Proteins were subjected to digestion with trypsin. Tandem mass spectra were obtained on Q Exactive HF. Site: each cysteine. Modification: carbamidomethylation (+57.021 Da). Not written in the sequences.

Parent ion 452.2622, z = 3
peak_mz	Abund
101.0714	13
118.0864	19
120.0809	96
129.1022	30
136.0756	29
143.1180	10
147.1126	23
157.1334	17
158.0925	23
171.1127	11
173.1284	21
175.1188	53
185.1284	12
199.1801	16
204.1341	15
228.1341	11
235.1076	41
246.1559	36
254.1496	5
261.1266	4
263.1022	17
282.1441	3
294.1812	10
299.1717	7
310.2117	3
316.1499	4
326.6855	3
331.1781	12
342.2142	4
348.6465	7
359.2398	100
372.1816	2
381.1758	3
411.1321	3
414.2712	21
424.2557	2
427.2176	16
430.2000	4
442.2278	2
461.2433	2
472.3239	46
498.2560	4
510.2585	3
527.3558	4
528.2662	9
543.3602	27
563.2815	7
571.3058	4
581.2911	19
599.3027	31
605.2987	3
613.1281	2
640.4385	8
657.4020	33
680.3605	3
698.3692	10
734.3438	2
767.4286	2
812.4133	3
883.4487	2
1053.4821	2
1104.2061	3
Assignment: TPTIDAVNALLAR
How sure: 0.99
Formula: C59H103N17O19
Calculated monoisotopic mass: 1353.7616 Da
Bond coverage: 8 of 12
Neutral mass: 1353.765 Da
Cleavage: one end was not made by the enzyme
Fragment assignments: 157.1334 internal AL-CO, 158.0925 y1-NH3, 171.1127 a2, 175.1188 y1, 185.1284 internal AL, 246.1559 y2, 282.1441 b3-H2O, 299.1717 internal NAL, 342.2142 y3-NH3, 359.2398 y3, 427.2176 internal PTID, 472.3239 y4, 498.2560 internal PTIDA, 510.2585 b5-H2O, 528.2662 b5, 543.3602 y5, 571.3058 a6, 581.2911 b6-H2O, 599.3027 b6, 657.4020 y6, 680.3605 b7-H2O, 698.3692 b7, 812.4133 b8, 883.4487 b9